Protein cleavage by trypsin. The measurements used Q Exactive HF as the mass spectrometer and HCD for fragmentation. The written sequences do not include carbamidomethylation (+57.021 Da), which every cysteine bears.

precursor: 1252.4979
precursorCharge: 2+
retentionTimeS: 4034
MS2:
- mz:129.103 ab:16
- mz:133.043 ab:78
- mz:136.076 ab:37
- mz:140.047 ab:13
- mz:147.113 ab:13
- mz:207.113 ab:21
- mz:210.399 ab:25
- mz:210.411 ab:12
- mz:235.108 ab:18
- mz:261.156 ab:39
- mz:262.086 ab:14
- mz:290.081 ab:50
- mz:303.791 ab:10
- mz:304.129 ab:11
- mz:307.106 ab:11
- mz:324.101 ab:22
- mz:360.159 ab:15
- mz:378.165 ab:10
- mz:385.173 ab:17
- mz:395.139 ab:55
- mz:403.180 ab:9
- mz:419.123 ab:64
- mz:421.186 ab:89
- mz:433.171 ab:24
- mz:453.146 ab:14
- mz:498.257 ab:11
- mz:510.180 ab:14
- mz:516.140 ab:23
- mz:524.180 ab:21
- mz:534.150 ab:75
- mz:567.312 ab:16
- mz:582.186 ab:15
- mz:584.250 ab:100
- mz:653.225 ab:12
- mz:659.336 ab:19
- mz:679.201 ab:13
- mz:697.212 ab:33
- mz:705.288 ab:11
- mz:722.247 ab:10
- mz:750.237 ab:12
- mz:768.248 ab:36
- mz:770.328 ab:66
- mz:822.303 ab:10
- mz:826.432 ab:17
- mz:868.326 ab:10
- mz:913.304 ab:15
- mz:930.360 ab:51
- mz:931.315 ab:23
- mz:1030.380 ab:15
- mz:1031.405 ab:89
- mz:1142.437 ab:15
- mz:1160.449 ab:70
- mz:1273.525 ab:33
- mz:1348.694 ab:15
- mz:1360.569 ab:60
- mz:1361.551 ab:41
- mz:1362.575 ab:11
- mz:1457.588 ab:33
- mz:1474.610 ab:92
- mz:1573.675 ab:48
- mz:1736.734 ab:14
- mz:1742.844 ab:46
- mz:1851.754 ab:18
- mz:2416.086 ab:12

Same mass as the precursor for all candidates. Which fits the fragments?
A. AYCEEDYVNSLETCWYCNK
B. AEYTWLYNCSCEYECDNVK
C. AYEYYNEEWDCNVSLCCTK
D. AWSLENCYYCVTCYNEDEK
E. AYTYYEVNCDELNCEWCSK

(A)
b and y ions that find a matching peak: 21 for A, 1 for B, 2 for C, 1 for D and 2 for E.

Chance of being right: 99%
Fragment assignments:
129.103,y1-H2O
133.043,imm(C(cam))
136.076,imm(Y)
147.113,y1
207.113,a2
235.108,b2
261.156,y2
262.086,TC internal
290.081,CE internal
324.101,YC internal
378.165,DYV internal
395.139,b3
419.123,CEE internal
421.186,y3
453.146,YCE internal
510.180,CWY internal
524.180,b4
534.150,CEED internal
582.186,YCEE internal
584.250,y4
653.225,b5
750.237,b6-H2O
768.248,b6
770.328,y5
913.304,b7-H2O
930.360,y6
931.315,b7
1030.380,b8
1031.405,y7
1142.437,y8-H2O
1160.449,y8
1273.525,y9
1360.569,y10
1457.588,y11-NH3
1474.610,y11
1573.675,y12
1736.734,y13
1851.754,y14